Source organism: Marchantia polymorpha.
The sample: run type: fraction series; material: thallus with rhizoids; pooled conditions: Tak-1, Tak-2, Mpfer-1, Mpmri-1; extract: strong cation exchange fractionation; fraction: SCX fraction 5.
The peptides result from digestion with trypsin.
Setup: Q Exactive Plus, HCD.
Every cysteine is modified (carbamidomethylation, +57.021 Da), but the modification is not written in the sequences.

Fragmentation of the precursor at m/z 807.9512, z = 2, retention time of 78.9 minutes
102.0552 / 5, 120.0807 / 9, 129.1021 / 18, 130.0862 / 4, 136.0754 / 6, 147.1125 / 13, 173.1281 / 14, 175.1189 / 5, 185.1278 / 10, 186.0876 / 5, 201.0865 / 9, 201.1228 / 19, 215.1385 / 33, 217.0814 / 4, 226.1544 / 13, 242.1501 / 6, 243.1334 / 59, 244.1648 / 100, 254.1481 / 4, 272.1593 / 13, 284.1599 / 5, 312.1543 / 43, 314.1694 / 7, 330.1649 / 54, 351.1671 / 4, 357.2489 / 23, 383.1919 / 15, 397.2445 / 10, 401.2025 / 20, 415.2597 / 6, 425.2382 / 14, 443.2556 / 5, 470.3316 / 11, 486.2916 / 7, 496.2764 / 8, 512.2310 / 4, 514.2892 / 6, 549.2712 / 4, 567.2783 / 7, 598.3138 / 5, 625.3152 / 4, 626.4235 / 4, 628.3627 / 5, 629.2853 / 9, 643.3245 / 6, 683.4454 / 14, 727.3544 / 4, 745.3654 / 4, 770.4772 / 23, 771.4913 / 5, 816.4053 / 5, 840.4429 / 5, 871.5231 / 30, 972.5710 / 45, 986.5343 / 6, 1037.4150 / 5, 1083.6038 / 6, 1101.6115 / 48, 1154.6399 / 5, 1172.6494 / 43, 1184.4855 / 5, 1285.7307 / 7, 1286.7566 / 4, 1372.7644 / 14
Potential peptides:
#1 LESLAETTSGGVLLPK (confidence 0.99)
Calculated mass: 1613.8876 Da; Precursor mass error: +0.2 ppm; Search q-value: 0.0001; Organism: Marchantia polymorpha
Annotated peaks:
y1+ 147.1125
y2+ 244.1648
y3+ 357.2489
y4+ 470.3316
y6+ 626.4235
y7+ 683.4454
y8+ 770.4772
y9+ 871.5231
y10+ 972.5710
y11+ 1101.6115
y12+ 1172.6494
y13+ 1285.7307
y14+ 1372.7644
b2+ 243.1334
b3+ 330.1649
b5+ 514.2892
b6+ 643.3245
y1-H2O+ 129.1021
y1-NH3+ 130.0862
y2-H2O+ 226.1544
y11-H2O+ 1083.6038
y12-H2O+ 1154.6399
b3-H2O+ 312.1543
b4-H2O+ 425.2382
b5-H2O+ 496.2764
b6-H2O+ 625.3152
a2+ 215.1385
a5+ 486.2916
int SL-CO 173.1281
int LA 185.1278
int AE 201.0865
int SL 201.1228
int ES 217.0814
int SLA-H2O 254.1481
int SLA 272.1593
int LAE 314.1694
int ESLA 401.2025
Imm-E 102.0552